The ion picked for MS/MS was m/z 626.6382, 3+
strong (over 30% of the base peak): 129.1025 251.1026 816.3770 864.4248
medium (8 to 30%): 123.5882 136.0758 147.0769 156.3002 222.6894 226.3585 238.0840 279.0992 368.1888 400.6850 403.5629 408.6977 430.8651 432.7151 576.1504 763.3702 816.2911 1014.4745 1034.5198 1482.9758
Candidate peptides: {"DYSQRLTPTPQDNSKQ": 0.90}
Modified residues: none
Elemental formula: C78H124N24O30
Calculated mass: 1876.8915 Da
Mass error: +0.7 ppm
Matched intensity: 61%
Bond coverage: 5 of 15
Species: Trichoplusia ni
Neutral mass: 1876.893 Da
Order not shown by the fragments: D1-Y2, S3-L6, P8-T9, P10-K15
Peaks accounted for: 147.0769: y(1)+; 816.3770: y(7)+; 408.6977: y(7)++; 1014.4745: y(9)+; 279.0992: b(2)+; 763.3702: b(6)+; 864.4248: b(7)+; 432.7151: b(7)++; 251.1026: a(2)+; 136.0758: imm. Y

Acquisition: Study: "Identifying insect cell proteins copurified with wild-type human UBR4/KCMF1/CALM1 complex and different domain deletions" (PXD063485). organism=Trichoplusia ni. The sample: strain: High Five cells; material: purified recombinant human UBR4/KCMF1/CALM1 complex with copurified insect proteins; extract: HisTrap affinity and size-exclusion purification. Protein cleavage by Asp-N. Precursors were fragmented using HCD; instrument: Orbitrap Exploris 480.